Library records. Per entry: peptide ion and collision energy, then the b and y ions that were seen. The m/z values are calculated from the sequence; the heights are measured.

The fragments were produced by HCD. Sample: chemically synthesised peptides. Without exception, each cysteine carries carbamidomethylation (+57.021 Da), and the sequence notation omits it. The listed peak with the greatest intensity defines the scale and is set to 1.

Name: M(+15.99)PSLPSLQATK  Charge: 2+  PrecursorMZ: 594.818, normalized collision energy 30
147.113/0.060 <y1>
245.095/0.270 <b2>
248.160/0.060 <y2>
319.198/0.060 <y3>
332.127/0.060 <b3>
372.716/0.240 <y7^2+>
445.212/0.070 <b4>
447.256/0.070 <y4>
521.301/0.090 <y10^2+>
560.340/0.040 <y5>
647.372/0.080 <y6>
744.425/1.000 <y7>
857.509/0.130 <y8>
944.541/0.220 <y9>
1041.594/0.140 <y10>

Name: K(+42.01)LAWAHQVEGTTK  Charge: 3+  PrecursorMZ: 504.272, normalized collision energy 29
147.113/0.080 <y1>
248.160/0.050 <y2>
284.197/0.140 <b2>
349.208/0.010 <y3>
355.234/0.100 <b3>
375.208/0.040 <b6^2+>
406.230/0.070 <y4>
439.238/0.070 <b7^2+>
450.233/0.250 <y8^2+>
485.751/0.190 <y9^2+>
488.772/0.010 <b8^2+>
535.272/0.070 <y5>
541.313/0.020 <b4>
553.293/0.010 <b9^2+>
578.791/0.220 <y10^2+>
581.804/0.010 <b10^2+>
612.350/0.030 <b5>
614.309/1.000 <y11^2+>
634.341/0.140 <y6>
670.852/0.320 <y12^2+>
749.409/0.030 <b6>
762.399/0.140 <y7>
899.458/0.110 <y8>
970.495/0.090 <y9>

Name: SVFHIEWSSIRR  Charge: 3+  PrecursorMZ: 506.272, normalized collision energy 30
175.119/0.080 <y1>
187.108/0.150 <b2>
402.727/0.060 <y6^2+>
467.249/0.160 <y7^2+>
471.235/0.040 <b4>
523.791/0.520 <y8^2+>
584.319/0.030 <b5>
592.320/0.540 <y9^2+>
665.854/1.000 <y10^2+>
715.389/0.020 <y11^2+>
804.448/0.020 <y6>
933.490/0.020 <y7>

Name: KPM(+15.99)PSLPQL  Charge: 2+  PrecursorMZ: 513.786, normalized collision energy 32
132.102/0.080 <y1>
226.155/0.040 <b2>
260.160/0.040 <y2>
279.141/0.010 <b5^2+>
357.213/0.210 <y3>
373.190/0.050 <b3>
384.210/0.040 <b7^2+>
557.275/0.050 <b5>
670.359/1.000 <b6>
767.412/0.020 <b7>
895.471/0.090 <b8>

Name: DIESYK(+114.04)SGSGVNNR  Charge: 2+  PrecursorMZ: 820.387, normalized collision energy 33
175.119/0.050 <y1>
229.118/0.220 <b2>
289.162/0.040 <y2>
358.161/0.130 <b3>
403.205/0.120 <y3>
445.193/0.080 <b4>
502.273/0.020 <y4>
516.763/0.080 <y9^2+>
559.295/0.120 <y5>
598.294/0.050 <y10^2+>
608.256/0.010 <b5>
641.810/0.040 <y11^2+>
646.327/0.110 <y6>
703.348/0.400 <y7>
706.332/0.030 <y12^2+>
790.380/1.000 <y8>
850.394/0.030 <b6>
937.426/0.010 <b7>
1032.518/0.440 <y9>
1195.581/0.180 <y10>
1282.613/0.230 <y11>
1411.656/0.090 <y12>

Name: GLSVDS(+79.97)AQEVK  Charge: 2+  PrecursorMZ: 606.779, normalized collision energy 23
147.113/0.230 <y1>
171.113/0.380 <b2>
246.181/0.190 <y2>
258.145/0.380 <b3>
357.213/0.090 <b4>
375.224/0.160 <y3>
472.240/0.080 <b5>
478.210/0.130 <y8^2+>
503.282/0.110 <y4>
521.726/1.000 <y9^2+>
574.320/0.110 <y5>
741.318/0.200 <y6>
838.334/0.050 <b8>
856.345/0.890 <y7>
955.413/0.390 <y8>
967.377/0.050 <b9>
1042.445/0.830 <y9>
1066.445/0.100 <b10>

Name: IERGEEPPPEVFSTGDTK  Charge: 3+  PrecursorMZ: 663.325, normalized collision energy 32
147.113/0.050 <y1>
243.134/0.040 <b2>
248.160/0.260 <y2>
357.674/0.060 <b6^2+>
363.187/0.030 <y3>
399.235/0.040 <b3>
406.201/0.980 <b7^2+>
420.209/0.060 <y4>
454.727/0.390 <b8^2+>
503.254/0.110 <b9^2+>
521.257/0.140 <y5>
540.764/0.070 <y10^2+>
567.775/0.090 <b10^2+>
585.299/0.210 <b5>
589.290/0.270 <y11^2+>
608.289/0.340 <y6>
617.309/0.040 <b11^2+>
637.817/0.140 <y12^2+>
714.342/1.000 <b6>
755.357/0.500 <y7>
811.394/0.420 <b7>
813.394/0.030 <b15^2+>
854.425/0.260 <y8>
873.421/0.030 <y16^2+>
908.447/0.030 <b8>
983.468/0.160 <y9>
1080.521/0.640 <y10>
1134.543/0.220 <b10>
1177.573/0.130 <y11>
1233.611/0.040 <b11>

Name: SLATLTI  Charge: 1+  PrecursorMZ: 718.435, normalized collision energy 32
201.123/0.643 <b2>
233.150/0.443 <y2>
272.160/0.443 <b3>
346.234/0.143 <y3>
373.208/1.000 <b4>
486.292/0.343 <b5>

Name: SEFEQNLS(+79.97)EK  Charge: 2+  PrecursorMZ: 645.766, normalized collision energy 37
147.113/0.220 <y1>
217.082/1.000 <b2>
276.155/0.080 <y2>
364.150/0.110 <b3>
443.154/0.070 <y3>
927.382/0.050 <y7>

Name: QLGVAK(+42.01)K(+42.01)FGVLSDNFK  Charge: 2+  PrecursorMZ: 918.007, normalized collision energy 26
147.113/0.080 <y1>
242.150/0.260 <b2>
294.181/0.070 <y2>
299.171/0.210 <b3>
398.240/0.210 <b4>
408.224/0.160 <y3>
469.277/0.190 <b5>
523.251/0.100 <y4>
610.283/0.450 <y5>
639.382/0.230 <b6>
683.872/0.180 <y11^2+>
719.390/0.130 <y12^2+>
723.367/0.460 <y6>
797.435/0.130 <y14^2+>
809.488/0.120 <b7>
822.436/0.120 <y7>
844.954/0.020 <b15^2+>
853.977/0.040 <y15^2+>
879.457/0.780 <y8>
956.556/0.100 <b8>
1013.578/0.030 <b9>
1026.526/1.000 <y9>
1112.646/0.080 <b10>
1196.631/0.800 <y10>
1225.730/0.030 <b11>
1366.737/0.530 <y11>
1437.774/0.660 <y12>
1536.842/0.070 <y13>
1593.864/0.230 <y14>

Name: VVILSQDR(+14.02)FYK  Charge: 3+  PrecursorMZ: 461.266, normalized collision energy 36
147.113/0.130 <y1>
199.144/0.290 <b2>
310.176/0.060 <y2>
312.228/0.010 <b3>
435.727/0.040 <y6^2+>
457.245/0.040 <y3>
479.243/0.260 <y7^2+>
535.785/0.230 <y8^2+>
592.327/0.070 <y9^2+>
627.361/0.150 <y4>
742.388/0.150 <y5>
870.447/0.150 <y6>
957.479/1.000 <y7>
1070.563/0.350 <y8>